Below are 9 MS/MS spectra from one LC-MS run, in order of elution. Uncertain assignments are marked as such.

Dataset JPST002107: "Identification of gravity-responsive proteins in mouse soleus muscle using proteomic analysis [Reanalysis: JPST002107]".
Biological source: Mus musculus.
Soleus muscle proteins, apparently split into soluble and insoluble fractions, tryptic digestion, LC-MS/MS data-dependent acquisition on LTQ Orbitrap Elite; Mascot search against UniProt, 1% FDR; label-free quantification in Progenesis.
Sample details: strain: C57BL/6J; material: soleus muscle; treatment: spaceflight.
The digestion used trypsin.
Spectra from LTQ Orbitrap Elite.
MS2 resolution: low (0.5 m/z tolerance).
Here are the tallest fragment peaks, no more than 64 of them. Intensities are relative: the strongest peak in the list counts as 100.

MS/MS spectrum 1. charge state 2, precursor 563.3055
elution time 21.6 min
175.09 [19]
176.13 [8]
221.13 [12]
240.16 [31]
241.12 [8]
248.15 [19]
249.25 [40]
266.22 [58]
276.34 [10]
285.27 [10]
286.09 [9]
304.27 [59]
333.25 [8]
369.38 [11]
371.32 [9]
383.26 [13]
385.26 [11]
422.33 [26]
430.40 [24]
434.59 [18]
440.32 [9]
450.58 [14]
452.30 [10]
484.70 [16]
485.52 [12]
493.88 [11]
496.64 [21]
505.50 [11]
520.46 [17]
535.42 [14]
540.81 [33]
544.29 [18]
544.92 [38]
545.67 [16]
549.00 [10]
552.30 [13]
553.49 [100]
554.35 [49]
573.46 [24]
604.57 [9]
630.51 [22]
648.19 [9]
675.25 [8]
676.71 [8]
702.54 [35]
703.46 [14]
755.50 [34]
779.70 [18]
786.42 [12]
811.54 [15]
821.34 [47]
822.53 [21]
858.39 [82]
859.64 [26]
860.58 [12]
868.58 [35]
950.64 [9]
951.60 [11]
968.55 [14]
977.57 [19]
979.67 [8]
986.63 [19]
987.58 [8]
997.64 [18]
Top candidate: no confident match

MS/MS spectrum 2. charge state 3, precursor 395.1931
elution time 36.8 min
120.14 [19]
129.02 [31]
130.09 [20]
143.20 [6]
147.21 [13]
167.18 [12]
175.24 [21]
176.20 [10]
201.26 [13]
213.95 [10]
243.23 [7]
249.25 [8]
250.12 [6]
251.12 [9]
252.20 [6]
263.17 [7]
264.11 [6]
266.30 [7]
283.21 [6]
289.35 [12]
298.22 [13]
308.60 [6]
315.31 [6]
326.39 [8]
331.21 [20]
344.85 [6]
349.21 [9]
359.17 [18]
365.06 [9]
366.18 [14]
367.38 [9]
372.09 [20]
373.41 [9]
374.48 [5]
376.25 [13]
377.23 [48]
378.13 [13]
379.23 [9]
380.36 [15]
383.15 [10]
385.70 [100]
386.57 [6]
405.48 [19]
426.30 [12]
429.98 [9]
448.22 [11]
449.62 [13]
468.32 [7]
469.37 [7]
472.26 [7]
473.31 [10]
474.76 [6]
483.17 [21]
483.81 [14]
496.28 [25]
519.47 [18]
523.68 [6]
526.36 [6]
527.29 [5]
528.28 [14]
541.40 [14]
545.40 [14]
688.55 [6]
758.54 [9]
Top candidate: [Carbamidomethyl]-HMGLFDHAAK (prob. 55%); alternatively HM[Carbamidomethyl]GLFDHAAK (prob. 10%); alternatively H[Carbamidomethyl]MGLFDHAAK (prob. 10%); alternatively anything else (prob. 25%)
The doubt is over which residue is modified.
Ion assignments for the leading candidate: 120.14: Imm-F, 129.02: y1-18, 147.21: y1, 167.18: a1, 213.95: y4(2+), 289.35: y3, 298.22: a2, 326.39: b2, 344.85: y6(2+), 383.15: b3, 426.30: y4, 429.98: y8(2+), 448.22: b7(2+), 468.32: a4, 483.81: b8(2+), 496.28: b4, 519.47: b9(2+), 541.40: y5, 688.55: y6, 758.54: b6

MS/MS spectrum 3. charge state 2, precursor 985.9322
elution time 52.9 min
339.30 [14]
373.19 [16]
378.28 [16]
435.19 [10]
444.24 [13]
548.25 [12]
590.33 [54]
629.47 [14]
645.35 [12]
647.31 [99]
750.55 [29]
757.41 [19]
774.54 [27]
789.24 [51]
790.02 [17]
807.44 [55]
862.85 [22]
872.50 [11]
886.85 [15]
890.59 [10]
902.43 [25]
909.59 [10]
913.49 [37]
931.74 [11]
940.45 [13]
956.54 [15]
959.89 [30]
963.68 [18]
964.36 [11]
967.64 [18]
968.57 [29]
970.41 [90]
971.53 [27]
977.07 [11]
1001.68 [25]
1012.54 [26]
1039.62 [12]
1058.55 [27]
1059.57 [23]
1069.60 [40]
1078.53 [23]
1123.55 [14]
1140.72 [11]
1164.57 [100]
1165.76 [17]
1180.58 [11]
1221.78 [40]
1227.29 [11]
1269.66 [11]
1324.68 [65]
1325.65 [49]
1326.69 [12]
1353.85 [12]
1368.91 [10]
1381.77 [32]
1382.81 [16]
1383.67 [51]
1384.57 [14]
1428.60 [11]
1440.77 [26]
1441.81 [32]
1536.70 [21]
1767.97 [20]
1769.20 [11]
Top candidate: no confident match

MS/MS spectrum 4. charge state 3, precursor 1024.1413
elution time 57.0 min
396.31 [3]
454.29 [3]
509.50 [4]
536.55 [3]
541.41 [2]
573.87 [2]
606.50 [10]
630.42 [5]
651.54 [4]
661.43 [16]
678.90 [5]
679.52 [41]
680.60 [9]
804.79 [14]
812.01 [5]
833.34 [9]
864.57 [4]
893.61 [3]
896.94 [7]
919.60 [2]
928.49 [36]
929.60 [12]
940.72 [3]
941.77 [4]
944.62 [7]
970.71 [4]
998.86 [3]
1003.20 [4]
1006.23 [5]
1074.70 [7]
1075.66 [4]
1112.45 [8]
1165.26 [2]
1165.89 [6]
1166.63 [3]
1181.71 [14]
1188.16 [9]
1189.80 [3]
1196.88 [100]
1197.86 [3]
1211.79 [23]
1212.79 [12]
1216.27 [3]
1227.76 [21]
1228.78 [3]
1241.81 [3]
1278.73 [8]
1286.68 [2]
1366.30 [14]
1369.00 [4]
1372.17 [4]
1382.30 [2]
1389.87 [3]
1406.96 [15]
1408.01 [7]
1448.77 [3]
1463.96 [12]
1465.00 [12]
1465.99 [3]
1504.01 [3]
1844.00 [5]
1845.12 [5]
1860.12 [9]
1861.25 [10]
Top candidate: GLP[Oxidation]GP[Oxidation]PGAPGP[Oxidation]QGFQGPP[Oxidation]GEPGEPGGSGPM[Oxidation]GPR (prob. 10%); alternatively GLP[Oxidation]GP[Oxidation]PGAPGP[Oxidation]QGFQGPPGEP[Oxidation]GEPGGSGPM[Oxidation]GPR (prob. 10%); alternatively GLP[Oxidation]GP[Oxidation]PGAPGP[Oxidation]QGFQGPP[Oxidation]GEPGEPGGSGP[Oxidation]MGPR (prob. 5%); alternatively GLP[Oxidation]GP[Oxidation]PGAPGP[Oxidation]QGFQGPPGEP[Oxidation]GEPGGSGP[Oxidation]MGPR (prob. 5%); alternatively anything else (prob. 70%)
The doubt is over which residue is modified.
Ion assignments for the leading candidate: 454.29: b5, 606.50: y13(2+), 630.42: y6, 651.54: a8, 661.43: b8-18, 679.52: b8, 680.60: b8 iso1, 804.79: y17(2+), 833.34: y18(2+) or b10, 896.94: y19(2+), 928.49: y10, 929.60: y10 iso1, 1074.70: b12, 1075.66: b12 iso1, 1196.88: y25(2+), 1211.79: y13, 1212.79: y13 iso1, 1278.73: b14, 1389.87: b15-17, 1406.96: b15, 1408.01: b15 iso1, 1448.77: b32(2+), 1463.96: b16, 1465.00: b16 iso1, 1860.12: b20, 1861.25: b20 iso1

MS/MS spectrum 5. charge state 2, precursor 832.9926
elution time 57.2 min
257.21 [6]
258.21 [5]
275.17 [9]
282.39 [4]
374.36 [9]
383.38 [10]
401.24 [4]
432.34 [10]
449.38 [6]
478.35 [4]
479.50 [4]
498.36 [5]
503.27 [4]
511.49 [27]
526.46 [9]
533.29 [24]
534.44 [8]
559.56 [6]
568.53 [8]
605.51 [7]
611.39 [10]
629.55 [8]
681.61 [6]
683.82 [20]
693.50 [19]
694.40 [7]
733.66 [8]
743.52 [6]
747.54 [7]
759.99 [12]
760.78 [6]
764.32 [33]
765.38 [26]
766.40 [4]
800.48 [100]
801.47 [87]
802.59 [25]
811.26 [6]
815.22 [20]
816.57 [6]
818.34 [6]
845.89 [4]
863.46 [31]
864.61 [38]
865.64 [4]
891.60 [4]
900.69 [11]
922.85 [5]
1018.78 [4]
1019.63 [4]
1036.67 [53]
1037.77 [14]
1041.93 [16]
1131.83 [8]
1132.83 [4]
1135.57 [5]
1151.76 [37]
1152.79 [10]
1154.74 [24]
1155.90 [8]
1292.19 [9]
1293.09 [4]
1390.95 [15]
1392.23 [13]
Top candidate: no reliable match

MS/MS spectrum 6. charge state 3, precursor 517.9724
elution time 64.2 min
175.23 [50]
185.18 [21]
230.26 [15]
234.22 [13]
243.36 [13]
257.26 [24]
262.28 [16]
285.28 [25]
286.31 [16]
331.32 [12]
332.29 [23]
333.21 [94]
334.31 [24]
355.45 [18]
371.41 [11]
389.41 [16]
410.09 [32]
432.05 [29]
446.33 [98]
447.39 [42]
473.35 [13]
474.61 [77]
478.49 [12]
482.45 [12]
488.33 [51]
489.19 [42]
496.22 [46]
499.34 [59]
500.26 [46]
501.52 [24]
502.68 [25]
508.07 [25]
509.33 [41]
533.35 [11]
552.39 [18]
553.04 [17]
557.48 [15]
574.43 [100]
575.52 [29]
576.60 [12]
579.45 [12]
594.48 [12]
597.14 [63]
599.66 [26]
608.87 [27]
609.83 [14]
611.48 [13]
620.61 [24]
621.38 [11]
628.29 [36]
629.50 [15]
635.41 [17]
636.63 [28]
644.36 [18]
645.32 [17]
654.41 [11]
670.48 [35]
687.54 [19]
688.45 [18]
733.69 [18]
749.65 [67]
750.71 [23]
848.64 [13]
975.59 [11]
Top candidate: TKKFDELLQLASR isolated at M+3 (prob. 90%)
Formula: C69H117N19O21
Ion assignments: 175.23: y1, 230.26: b2, 262.28: y2, 333.21: y3, 432.05: b7(2+), 446.33: y4, 488.33: b8(2+), 552.39: b9(2+), 574.43: y5, 575.52: y5 iso1, 608.87: b10(2+), 635.41: b11-18(2+), 644.36: b11(2+), 687.54: y6, 975.59: b8

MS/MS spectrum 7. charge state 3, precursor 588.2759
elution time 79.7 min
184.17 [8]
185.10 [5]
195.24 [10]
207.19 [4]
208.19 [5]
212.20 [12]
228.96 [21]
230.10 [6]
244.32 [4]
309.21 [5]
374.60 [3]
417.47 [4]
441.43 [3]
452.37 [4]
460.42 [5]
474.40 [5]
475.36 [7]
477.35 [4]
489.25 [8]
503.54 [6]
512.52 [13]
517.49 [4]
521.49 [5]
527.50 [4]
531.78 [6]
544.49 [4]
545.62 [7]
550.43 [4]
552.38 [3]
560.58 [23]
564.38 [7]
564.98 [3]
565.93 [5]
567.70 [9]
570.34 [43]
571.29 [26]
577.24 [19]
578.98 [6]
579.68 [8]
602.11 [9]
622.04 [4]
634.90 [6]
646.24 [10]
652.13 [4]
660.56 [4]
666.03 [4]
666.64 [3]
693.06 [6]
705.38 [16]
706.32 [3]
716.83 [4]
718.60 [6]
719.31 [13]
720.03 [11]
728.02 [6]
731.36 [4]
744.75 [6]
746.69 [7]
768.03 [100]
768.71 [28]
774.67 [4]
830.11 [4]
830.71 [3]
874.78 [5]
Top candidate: DLESDIIGDTSGHFQ[Deamidated]K (prob. 80%); alternatively anything else (prob. 20%)
Ion assignments: 512.52: y14(3+), 560.58: y4 or b5, 768.03: y14(2+)

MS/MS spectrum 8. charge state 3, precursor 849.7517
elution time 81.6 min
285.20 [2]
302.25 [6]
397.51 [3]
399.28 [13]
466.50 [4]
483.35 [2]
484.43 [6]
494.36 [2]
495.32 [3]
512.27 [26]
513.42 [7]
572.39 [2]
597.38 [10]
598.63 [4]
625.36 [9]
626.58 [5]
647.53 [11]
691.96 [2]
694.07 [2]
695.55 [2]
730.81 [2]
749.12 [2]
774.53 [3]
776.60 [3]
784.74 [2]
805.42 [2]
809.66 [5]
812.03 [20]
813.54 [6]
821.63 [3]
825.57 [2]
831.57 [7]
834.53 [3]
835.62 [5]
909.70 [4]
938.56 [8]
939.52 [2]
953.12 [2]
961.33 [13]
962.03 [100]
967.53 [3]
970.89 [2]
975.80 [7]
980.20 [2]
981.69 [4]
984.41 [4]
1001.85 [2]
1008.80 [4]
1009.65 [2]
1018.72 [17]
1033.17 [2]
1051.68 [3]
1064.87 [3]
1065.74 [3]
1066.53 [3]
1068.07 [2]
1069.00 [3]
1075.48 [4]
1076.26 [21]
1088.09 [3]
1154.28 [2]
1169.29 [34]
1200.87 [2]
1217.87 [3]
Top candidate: LPWDIPEQ[Deamidated]C[Carbamidomethyl]REAIENSYQVAK (prob. 75%); alternatively anything else (prob. 25%)
Ion assignments: 512.27: b4, 513.42: b4 iso1, 597.38: a5, 625.36: b5, 749.12: b12(2+), 805.42: b13(2+), 809.66: y7, 812.03: y20(3+), 938.56: y8, 939.52: y8 iso1, 962.03: y16(2+), 1018.72: y17(2+), 1051.68: y9, 1076.26: y18(2+), 1169.29: y19(2+), 1217.87: y20(2+)

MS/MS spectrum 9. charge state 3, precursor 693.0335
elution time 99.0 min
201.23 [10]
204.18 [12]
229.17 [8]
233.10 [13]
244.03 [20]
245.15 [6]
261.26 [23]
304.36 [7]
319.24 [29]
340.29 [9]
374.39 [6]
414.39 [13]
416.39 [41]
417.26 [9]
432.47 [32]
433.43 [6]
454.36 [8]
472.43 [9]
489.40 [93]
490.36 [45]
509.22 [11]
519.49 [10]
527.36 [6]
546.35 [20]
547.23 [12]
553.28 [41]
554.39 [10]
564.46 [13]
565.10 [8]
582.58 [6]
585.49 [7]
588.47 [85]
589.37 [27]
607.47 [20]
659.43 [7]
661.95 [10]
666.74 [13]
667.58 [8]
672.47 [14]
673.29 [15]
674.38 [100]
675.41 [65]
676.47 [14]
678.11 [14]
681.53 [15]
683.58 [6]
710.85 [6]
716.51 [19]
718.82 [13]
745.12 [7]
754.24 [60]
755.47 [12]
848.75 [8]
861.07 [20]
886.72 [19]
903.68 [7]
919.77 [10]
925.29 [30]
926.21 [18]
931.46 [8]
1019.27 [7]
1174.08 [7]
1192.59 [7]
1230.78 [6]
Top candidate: EVENVAITALEGLKGDLAGR + a sodium ion in place of a proton (+21.982 Da) (site open) (prob. 90%)
Ion assignments: 201.23: a2, 229.17: b2, 340.29: b3-18, 416.39: y4, 417.26: y4 iso1, 454.36: b4-18, 472.43: b4, 519.49: y10(2+), 553.28: b5-18, 588.47: y6, 589.37: y6 iso1, 661.95: y13(2+), 672.47: b13-18(2+), 681.53: b13(2+), 716.51: y7, 718.82: y14(2+), 745.12: y15-18(2+), 754.24: y15(2+), 886.72: y9, 925.29: y18(2+), 1230.78: b12-18